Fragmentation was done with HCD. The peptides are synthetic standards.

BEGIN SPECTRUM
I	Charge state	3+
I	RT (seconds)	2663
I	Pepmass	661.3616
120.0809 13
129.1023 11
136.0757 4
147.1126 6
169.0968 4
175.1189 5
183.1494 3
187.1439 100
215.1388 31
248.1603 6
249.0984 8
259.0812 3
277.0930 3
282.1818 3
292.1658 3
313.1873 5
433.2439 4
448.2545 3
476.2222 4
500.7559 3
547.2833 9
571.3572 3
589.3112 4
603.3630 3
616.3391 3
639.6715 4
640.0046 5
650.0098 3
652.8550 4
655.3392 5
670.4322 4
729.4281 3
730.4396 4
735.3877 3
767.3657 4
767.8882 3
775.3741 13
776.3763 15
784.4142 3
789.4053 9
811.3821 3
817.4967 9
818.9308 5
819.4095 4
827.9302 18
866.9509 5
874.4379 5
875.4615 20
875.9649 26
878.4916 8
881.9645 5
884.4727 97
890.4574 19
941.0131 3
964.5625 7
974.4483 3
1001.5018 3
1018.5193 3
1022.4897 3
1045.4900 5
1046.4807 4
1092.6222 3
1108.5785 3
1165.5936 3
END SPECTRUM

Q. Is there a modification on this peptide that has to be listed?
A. No.

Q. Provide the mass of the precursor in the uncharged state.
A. Result 1981.063 Da; calc: (m/z − 1.00728) × 3.

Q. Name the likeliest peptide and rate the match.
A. TIISRVFFQTELNNATK
Confidence: 99%

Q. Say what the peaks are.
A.
immonium F 120.0809
y1-H2O 129.1023
y1 147.1126
a2 187.1439
b2 215.1388
y2 248.1603
y4 433.2439
y9-H2O++ 500.7559
y5 547.2833
b5 571.3572
b11-H2O++ 652.8550
b6 670.4322
y13++ 784.4142
y7 789.4053
b7 817.4967
y14-H2O++ 818.9308
y14-NH3++ 819.4095
y14++ 827.9302
y15-H2O++ 875.4615
y15-NH3++ 875.9649
y15++ 884.4727
y8 890.4574
y16++ 941.0131
b8 964.5625
y9 1018.5193
b9 1092.6222
y10 1165.5936

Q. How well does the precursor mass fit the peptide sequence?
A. -0.2 ppm, based on a calculated m/z of 661.3617.